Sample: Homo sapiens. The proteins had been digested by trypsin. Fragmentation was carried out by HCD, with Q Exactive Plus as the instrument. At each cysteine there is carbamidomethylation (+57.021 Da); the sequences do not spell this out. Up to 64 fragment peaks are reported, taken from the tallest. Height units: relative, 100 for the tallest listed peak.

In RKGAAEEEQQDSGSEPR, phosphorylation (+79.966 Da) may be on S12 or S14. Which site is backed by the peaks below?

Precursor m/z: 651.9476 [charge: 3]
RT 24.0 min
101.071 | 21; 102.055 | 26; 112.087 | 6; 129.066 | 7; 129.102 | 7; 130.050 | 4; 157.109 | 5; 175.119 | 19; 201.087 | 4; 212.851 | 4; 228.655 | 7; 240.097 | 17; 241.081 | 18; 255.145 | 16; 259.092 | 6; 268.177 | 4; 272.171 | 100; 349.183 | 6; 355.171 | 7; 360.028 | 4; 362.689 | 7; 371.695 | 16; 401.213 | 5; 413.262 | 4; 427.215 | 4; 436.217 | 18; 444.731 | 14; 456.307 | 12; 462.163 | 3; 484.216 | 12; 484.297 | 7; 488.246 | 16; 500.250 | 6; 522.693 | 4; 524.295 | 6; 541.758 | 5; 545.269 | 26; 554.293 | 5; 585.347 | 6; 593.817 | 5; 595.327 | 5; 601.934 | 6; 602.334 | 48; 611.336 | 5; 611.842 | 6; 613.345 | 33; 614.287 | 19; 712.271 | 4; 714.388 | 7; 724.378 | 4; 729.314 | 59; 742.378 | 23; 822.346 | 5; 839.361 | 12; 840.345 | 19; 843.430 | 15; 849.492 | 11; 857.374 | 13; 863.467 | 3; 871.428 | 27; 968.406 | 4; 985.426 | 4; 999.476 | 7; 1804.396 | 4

Take y4 at 488.246 and y5 at 545.269: this evidence fits S12 and not S14. The modification sits at S12, so the peptide is RKGAAEEEQQDS(+79.97)GSEPR.

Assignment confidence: very strong
Marked peaks:
272.17	y2
729.31	y7-H3PO4
613.35	b6
871.43	b8
545.27	y5
102.06	immonium E
742.38	b7
101.07	immonium Q
175.12	y1
614.29	y6-H3PO4
436.22	b8++
241.08	internal EE-H2O
371.70	b7++
255.15	y2-NH3
488.25	y4
843.43	a8
857.37	y8-H3PO4
456.31	a5
999.48	b9
484.30	b5
129.07	internal GA
714.39	a7
362.69	b7-H2O++
585.35	a6
500.25	b9++
112.09	immonium R-NH3
259.09	internal EE
157.11	y1-H2O
595.33	b6-H2O
401.21	y3
413.26	b4
724.38	b7-H2O
427.22	b8-H2O++
201.09	internal AE
712.27	y6
985.43	y9-H3PO4
268.18	b2-NH3